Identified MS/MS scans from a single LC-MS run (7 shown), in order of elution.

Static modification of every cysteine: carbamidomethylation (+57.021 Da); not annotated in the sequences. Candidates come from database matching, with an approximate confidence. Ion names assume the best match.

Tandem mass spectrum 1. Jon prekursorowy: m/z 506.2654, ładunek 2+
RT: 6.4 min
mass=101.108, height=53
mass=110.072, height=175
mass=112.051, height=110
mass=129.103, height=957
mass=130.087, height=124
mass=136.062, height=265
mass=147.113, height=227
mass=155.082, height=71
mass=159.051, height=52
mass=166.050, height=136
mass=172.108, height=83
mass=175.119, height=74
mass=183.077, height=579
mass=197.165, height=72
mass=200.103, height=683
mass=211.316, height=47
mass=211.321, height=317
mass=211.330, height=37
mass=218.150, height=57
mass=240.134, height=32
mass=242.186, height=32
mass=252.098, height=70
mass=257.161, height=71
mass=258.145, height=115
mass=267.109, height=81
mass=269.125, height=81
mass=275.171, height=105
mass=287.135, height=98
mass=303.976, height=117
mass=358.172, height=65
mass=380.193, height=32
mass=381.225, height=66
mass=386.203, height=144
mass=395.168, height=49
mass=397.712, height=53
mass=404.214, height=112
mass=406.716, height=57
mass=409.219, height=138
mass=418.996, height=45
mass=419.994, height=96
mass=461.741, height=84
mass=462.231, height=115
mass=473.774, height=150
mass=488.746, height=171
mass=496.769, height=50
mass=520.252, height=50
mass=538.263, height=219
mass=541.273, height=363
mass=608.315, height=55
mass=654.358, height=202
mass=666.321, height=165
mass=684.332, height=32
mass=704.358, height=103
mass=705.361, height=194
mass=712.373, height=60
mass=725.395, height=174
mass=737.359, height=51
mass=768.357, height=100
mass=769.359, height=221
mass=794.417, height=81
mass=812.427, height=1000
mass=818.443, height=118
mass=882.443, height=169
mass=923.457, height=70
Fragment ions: 147.113: y_1+, 275.171: y_2+, 404.214: y_3+, 541.273: y_4+, 654.358: y_5+, 725.395: y_6+, 812.427: y_7+, 406.716: y_7++, 200.103: b_2+, 287.135: b_3+, 358.172: b_4+, 608.315: b_6+, 737.359: b_7+, 129.103: y_1-H2O+, 130.087: y_1-NH3+, 257.161: y_2-H2O+, 258.145: y_2-NH3+, 386.203: y_3-H2O+, 794.417: y_7-H2O+, 397.712: y_7-H2O++, 923.457: y_8-NH3+, 461.741: y_8-H2O++, 462.231: y_8-NH3++, 183.077: b_2-NH3+, 269.125: b_3-H2O+, 172.108: a_2+, 267.109: HE internal, 380.193: LHE internal, 395.168: HEQ internal, 409.219: SALH internal, 101.108: imm. K, 110.072: imm. H
Matches:
#1 AQSALHEQK	secure
Matched intensity: 64%
Bonds covered: 7 of 8
Precursor neutral mass: 1010.516 Da
Order not fixed by the main ion series: A1-Q2

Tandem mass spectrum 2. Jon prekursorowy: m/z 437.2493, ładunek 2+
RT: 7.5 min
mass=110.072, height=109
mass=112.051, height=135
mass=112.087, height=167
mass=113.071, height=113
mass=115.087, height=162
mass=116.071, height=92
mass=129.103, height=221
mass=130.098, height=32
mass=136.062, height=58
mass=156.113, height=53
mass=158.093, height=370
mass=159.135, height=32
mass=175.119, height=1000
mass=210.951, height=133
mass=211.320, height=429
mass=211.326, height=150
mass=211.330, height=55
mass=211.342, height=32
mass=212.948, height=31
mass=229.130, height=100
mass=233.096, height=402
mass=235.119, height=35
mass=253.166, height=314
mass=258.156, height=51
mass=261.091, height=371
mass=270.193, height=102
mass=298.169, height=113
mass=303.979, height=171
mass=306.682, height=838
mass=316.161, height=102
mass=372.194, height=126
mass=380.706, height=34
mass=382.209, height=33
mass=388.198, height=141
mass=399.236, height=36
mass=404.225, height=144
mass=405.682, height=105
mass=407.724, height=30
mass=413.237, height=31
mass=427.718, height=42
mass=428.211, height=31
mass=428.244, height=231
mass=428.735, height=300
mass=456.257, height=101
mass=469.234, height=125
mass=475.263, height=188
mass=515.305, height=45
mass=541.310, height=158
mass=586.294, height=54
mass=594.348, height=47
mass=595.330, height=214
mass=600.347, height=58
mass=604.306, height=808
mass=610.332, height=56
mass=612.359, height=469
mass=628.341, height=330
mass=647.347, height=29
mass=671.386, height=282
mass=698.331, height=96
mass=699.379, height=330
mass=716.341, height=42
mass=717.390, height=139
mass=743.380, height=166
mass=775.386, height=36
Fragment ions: 175.119: y_1+, 404.225: y_4+, 475.263: y_5+, 604.306: y_6+, 380.706: y_7++, 270.193: b_2+, 399.236: b_3+, 541.310: b_5+, 628.341: b_6+, 699.379: b_7+, 158.093: y_1-NH3+, 229.130: y_2-NH3+, 316.161: y_3-NH3+, 586.294: y_6-H2O+, 743.380: y_7-NH3+, 372.194: y_7-NH3++, 253.166: b_2-NH3+, 382.209: b_3-NH3+, 610.332: b_6-H2O+, 600.347: a_6+, 671.386: a_7+, 428.244: precursor-H2O++, 428.735: precursor-NH3++, 112.087: imm. R-NH3
Matches:
#1 LREAASAR	secure
Matched intensity: 50%
Bonds covered: 7 of 7
Protein match: Immunoglobulin superfamily member 8 (Igsf8, Q8R366)
Precursor neutral mass: 872.484 Da
Order not fixed by the main ion series: none

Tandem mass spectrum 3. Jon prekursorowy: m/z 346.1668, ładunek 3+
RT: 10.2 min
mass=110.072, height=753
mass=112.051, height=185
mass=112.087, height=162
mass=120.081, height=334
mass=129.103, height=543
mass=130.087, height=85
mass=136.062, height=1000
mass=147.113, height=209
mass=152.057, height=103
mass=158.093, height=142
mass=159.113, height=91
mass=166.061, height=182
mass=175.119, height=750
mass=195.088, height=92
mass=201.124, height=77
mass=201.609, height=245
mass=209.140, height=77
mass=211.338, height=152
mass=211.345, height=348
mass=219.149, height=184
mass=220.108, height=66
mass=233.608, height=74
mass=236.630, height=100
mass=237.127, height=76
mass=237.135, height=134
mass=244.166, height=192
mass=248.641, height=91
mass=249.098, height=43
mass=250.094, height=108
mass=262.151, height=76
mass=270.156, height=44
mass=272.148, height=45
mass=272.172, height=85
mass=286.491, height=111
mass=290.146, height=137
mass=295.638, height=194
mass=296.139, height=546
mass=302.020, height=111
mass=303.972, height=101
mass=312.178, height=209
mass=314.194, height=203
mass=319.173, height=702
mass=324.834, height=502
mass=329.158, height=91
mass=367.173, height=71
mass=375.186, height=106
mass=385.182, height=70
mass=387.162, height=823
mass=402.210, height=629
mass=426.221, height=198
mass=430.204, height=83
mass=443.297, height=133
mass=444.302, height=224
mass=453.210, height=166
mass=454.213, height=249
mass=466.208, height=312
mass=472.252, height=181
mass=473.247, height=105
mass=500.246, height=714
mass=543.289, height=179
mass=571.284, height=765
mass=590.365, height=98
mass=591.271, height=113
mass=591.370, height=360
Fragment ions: 175.119: y_1+, 262.151: y_2+, 319.173: y_3+, 466.208: y_4+, 233.608: y_4++, 387.162: b_3+, 500.246: b_4+, 571.284: b_5+, 158.093: y_1-NH3+, 402.210: y_4-CH4SO+, 201.609: y_4-CH4SO++, 473.247: y_5-CH4SO+, 472.252: a_4+, 543.289: a_5+, 324.834: precursor-CH4SO+++, 112.087: imm. R-NH3
Matches:
#1 DRDLAM[+15.9949]GSR	secure
Matched intensity: 41%
Bonds covered: 6 of 8
Protein match: Coiled-coil domain-containing protein 9B (Ccdc9b, A3KGF9)
Precursor neutral mass: 1035.479 Da
Order not fixed by the main ion series: D1-D3

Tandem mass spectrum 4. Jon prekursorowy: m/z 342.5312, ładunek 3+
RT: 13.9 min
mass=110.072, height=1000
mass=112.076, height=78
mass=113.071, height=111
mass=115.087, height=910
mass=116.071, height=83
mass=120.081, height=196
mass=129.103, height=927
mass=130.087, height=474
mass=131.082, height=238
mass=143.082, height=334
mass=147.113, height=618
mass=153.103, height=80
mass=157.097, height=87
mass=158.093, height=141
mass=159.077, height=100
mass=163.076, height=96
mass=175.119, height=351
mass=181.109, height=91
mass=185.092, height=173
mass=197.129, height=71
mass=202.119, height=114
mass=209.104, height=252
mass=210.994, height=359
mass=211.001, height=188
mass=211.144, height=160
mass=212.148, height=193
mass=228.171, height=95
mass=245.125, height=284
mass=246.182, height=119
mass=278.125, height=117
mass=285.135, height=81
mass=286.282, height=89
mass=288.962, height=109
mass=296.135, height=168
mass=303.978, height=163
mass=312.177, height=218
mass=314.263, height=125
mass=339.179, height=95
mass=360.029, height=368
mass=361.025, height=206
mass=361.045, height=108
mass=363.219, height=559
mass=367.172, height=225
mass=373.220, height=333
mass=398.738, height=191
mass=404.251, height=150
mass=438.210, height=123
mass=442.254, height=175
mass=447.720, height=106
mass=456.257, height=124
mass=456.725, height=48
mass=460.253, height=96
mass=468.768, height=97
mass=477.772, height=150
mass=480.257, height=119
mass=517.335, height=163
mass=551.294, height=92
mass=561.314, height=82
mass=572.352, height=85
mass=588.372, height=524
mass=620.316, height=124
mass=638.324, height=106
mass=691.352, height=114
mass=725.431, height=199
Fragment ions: 147.113: y_1+, 246.182: y_2+, 404.251: y_4+, 517.335: y_5+, 588.372: y_6+, 725.431: y_7+, 363.219: y_7++, 398.738: y_8++, 442.254: y_9++, 477.772: y_10++, 143.082: b_2+, 438.210: b_5+, 129.103: y_1-H2O+, 130.087: y_1-NH3+, 228.171: y_2-H2O+, 468.768: y_10-H2O++, 115.087: a_2+, 202.119: a_3+, 131.082: AS-CO internal, 159.077: AS internal, 181.109: AH-CO internal, 209.104: AH internal, 278.125: SAH-H2O internal, 296.135: SAH internal, 367.172: ASAH internal, 110.072: imm. H
Matches:
#1 AASAHAIGTVK	secure
Matched intensity: 59%
Bonds covered: 9 of 10
Protein match: cAMP-dependent protein kinase type II-beta regulatory subunit (Prkar2b, P31324)
Precursor neutral mass: 1024.572 Da
Order not fixed by the main ion series: G8-T9

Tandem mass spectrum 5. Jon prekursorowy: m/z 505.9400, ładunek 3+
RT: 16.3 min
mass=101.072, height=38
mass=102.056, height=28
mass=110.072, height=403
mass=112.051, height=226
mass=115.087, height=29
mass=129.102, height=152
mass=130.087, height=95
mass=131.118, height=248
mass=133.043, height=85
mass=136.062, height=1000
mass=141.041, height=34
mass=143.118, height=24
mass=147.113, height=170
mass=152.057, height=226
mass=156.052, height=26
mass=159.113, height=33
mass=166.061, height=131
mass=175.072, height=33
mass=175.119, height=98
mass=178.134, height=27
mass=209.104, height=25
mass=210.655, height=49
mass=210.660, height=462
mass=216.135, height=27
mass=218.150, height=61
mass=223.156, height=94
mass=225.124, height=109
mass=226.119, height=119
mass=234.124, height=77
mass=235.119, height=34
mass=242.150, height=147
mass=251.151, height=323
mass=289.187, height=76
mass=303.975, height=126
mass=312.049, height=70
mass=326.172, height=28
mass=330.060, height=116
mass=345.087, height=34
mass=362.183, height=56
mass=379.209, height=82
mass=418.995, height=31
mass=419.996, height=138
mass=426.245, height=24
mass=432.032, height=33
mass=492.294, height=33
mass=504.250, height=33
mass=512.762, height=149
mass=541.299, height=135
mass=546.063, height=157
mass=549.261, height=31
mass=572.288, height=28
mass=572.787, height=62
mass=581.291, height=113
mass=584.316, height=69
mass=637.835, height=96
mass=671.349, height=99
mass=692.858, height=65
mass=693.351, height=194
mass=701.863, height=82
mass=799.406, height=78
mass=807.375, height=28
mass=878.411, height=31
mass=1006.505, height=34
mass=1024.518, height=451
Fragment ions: 147.113: y_1+, 218.150: y_2+, 289.187: y_3+, 426.245: y_4+, 584.316: y_6+, 671.349: y_7+, 799.406: y_8+, 1024.518: y_10+, 512.762: y_10++, 581.291: y_11++, 637.835: y_12++, 701.863: y_13++, 242.150: b_2+, 492.294: b_4+, 129.102: y_1-H2O+, 130.087: y_1-NH3+, 1006.505: y_10-H2O+, 504.250: y_10-NH3++, 572.288: y_11-H2O++, 692.858: y_13-H2O++, 693.351: y_13-NH3++, 225.124: b_2-NH3+, 379.209: QLH internal, 101.072: imm. Q, 110.072: imm. H
Matches:
#1 LQLHPQQSSAHAAK	secure
Matched intensity: 39%
Bonds covered: 11 of 13
Protein match: Zinc finger CCCH domain-containing protein 14 (Zc3h14, Q8BJ05)
Precursor neutral mass: 1514.798 Da
Order not fixed by the main ion series: P5-Q6, S9-A10

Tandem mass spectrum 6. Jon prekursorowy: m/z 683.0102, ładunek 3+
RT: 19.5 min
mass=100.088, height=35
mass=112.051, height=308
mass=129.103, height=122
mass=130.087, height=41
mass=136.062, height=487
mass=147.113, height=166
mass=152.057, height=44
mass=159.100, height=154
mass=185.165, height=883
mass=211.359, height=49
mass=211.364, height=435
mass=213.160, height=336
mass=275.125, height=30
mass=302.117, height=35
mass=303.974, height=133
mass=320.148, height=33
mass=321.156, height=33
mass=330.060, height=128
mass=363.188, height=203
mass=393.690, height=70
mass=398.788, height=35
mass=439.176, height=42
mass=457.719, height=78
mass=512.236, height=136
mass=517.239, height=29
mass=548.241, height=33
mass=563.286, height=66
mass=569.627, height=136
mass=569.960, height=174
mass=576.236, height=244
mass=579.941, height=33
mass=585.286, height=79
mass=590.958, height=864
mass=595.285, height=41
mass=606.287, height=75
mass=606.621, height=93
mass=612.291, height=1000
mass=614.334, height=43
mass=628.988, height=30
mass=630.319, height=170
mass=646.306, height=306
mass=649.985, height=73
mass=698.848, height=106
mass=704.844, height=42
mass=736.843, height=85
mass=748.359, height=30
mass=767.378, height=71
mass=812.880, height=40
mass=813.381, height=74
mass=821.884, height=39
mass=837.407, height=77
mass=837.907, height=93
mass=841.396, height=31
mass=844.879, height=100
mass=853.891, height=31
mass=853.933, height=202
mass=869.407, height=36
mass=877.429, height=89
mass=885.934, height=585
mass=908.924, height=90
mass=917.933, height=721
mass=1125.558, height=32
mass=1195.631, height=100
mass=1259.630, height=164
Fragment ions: 147.113: y_1+, 363.188: y_3+, 646.306: y_6+, 1259.630: y_11+, 630.319: y_11++, 698.848: y_12++, 767.378: y_13++, 869.407: y_15++, 579.941: y_15+++, 917.933: y_16++, 612.291: y_16+++, 649.985: y_17+++, 213.160: b_2+, 129.103: y_1-H2O+, 130.087: y_1-NH3+, 1195.631: y_11-CH4SO+, 837.407: y_15-CH4SO++, 885.934: y_16-CH4SO++, 908.924: y_16-H2O++, 877.429: b_16-H2O++, 185.165: a_2+, 302.117: PGM[+15.9949] internal, 439.176: PGM[+15.9949]H internal, 576.236: PGM[+15.9949]HH internal, 614.334: PIQM[+15.9949]K internal, 837.907: y_15-CH4SO++ 13C
Matches:
#1 VLPGM[+15.9949]HHPIQM[+15.9949]KPADSEK	secure
Matched intensity: 56%
Bonds covered: 9 of 17
Protein match: CUGBP Elav-like family member 1 (Celf1, P28659)
Precursor neutral mass: 2046.009 Da
Order not fixed by the main ion series: G4-M5, P8-K12, P13-D15, S16-E17

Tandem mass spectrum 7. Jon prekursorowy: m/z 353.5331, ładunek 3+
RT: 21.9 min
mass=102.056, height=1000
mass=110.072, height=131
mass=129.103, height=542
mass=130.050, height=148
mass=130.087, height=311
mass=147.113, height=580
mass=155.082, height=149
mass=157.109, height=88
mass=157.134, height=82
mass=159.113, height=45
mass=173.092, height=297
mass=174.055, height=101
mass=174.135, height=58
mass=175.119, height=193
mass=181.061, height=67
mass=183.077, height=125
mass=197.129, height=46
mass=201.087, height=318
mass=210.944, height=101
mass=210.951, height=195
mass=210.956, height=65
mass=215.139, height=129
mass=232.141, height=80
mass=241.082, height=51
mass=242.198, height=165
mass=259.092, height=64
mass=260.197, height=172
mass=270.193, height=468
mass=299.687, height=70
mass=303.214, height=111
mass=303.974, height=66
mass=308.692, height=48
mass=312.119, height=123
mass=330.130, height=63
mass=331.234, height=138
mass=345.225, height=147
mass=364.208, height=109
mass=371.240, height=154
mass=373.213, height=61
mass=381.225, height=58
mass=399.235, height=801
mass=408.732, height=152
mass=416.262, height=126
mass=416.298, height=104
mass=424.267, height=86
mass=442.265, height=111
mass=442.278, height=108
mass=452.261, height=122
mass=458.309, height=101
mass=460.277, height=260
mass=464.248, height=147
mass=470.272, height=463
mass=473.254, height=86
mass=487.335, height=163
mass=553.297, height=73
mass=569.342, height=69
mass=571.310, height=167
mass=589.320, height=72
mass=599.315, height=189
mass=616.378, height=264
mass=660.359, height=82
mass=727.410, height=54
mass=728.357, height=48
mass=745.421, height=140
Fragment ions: 147.113: y_1+, 260.197: y_2+, 331.234: y_3+, 460.277: y_4+, 589.320: y_5+, 660.359: y_6+, 270.193: b_2+, 399.235: b_3+, 470.272: b_4+, 599.315: b_5+, 728.357: b_6+, 129.103: y_1-H2O+, 130.087: y_1-NH3+, 442.265: y_4-H2O+, 571.310: y_5-H2O+, 381.225: b_3-H2O+, 452.261: b_4-H2O+, 242.198: a_2+, 371.240: a_3+, 442.278: a_4+, 312.119: EAE-H2O internal, 330.130: EAE internal, 102.056: imm. E
Matches:
#1 RIEAEEAIK	secure
Matched intensity: 57%
Bonds covered: 7 of 8
Precursor neutral mass: 1057.577 Da
Order not fixed by the main ion series: R1-I2

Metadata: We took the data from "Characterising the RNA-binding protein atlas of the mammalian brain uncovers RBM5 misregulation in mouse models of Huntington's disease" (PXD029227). Species: Mus musculus. Experimental condition: material: brain hemisphere dissociated cells; genotype: wild type (R6/2 littermate); treatment: UV cross-linked (254 nm); extract: oligo(dT) pull-down of RNA-bound peptides; method: Q Exactive HF, C18 nanoLC, DDA. Digestion protease: trypsin. The technique used to fragment the peptides was HCD.